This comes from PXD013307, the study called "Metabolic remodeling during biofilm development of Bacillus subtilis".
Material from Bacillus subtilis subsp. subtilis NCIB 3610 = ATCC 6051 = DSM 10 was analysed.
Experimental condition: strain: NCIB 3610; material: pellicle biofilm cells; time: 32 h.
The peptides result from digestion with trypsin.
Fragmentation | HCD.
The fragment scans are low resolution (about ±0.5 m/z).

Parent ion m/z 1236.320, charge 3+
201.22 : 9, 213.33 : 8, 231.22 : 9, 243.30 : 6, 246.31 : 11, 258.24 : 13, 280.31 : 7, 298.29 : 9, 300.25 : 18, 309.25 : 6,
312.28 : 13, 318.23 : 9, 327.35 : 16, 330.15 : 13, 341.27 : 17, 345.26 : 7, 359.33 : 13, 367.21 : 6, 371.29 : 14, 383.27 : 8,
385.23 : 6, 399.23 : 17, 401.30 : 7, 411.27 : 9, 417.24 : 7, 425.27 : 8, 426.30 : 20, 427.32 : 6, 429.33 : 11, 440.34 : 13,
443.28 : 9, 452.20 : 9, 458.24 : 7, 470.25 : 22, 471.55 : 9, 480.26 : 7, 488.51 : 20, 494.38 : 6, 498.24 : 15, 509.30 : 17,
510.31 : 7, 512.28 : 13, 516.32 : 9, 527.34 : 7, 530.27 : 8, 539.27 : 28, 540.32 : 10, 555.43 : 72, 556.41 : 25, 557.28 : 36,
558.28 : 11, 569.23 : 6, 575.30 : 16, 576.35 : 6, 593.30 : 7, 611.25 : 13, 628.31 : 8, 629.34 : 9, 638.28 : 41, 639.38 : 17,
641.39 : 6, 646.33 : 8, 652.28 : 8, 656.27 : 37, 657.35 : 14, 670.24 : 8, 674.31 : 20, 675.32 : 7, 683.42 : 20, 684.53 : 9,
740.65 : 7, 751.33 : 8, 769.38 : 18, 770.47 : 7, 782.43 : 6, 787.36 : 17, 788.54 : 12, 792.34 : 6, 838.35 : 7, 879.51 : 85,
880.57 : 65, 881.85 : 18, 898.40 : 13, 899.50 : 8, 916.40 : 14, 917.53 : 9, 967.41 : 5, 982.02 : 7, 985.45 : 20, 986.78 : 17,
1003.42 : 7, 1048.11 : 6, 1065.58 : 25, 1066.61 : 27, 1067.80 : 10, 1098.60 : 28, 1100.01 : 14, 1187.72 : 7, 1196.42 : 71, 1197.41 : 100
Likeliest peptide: SAVTESVLESIISPVTMSEFLEEYWPVKPLVAR
Match confidence: 0.99
Modifications: none
Calculated mass: 3705.9216 Da
Bonds covered: 14 of 32
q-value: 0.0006
From protein: Uncharacterized protein YxbC (yxbC, P46327)
Residues: 2-34
Protein's organism: Bacillus subtilis
Precursor neutral mass: 3705.938 Da
Residues the ladder does not order: S1-V3, T4-S6, E9-S10, I11-S13, P14-M17, S18-Y24, V31-R33
Ions assigned:
  258.24 b3
  345.26 y3
  440.34 y8++ or y4-H2O
  458.24 y4
  555.43 y5
  556.41 y5 isotope
  557.28 b6-H2O
  558.28 b6-H2O isotope
  575.30 b6
  576.35 b6 isotope
  646.33 a7
  656.27 b7-H2O
  657.35 b7-H2O isotope
  674.31 b7
  675.32 b7 isotope
  683.42 y6
  684.53 y6 isotope
  769.38 b8-H2O
  770.47 b8-H2O isotope
  782.43 y7
  787.36 b8
  879.51 y8
  898.40 b9-H2O
  899.50 b9-H2O isotope
  916.40 b9 or b18++
  982.02 y16++
  985.45 b10-H2O
  1003.42 b10
  1065.58 y9
  1196.42 y20++